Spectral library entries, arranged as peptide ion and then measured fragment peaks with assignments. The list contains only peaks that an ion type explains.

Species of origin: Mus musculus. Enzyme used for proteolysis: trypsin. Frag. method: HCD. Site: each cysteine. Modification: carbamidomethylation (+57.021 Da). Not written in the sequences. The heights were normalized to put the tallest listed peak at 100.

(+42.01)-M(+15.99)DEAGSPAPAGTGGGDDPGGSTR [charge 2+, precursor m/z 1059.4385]
574.294/100.0 (y6+)
1301.575/49.9 (y15+)
1469.657/41.7 (y17+)
316.114/22.4 (internal DEA)
190.053/21.2 (b1+)
434.125/17.2 (b3+)
305.080/16.6 (b2+)
1133.482/15.9 (y13+)
505.160/14.7 (b4+)
245.076/12.2 (internal DE)
562.182/12.1 (b5+)
651.290/10.1 (y15++)
631.201/9.7 (b6-H2O+)
373.135/5.3 (internal DEAG)
1076.460/4.6 (y12+)
975.410/4.5 (y11+)
689.324/4.1 (y7+)
649.218/3.7 (b6+)
1283.572/3.4 (y15-H2O+)
621.220/3.3 (a6+)
169.097/3.3 (internal PA)
420.220/3.2 (y4+)
How sure: near certain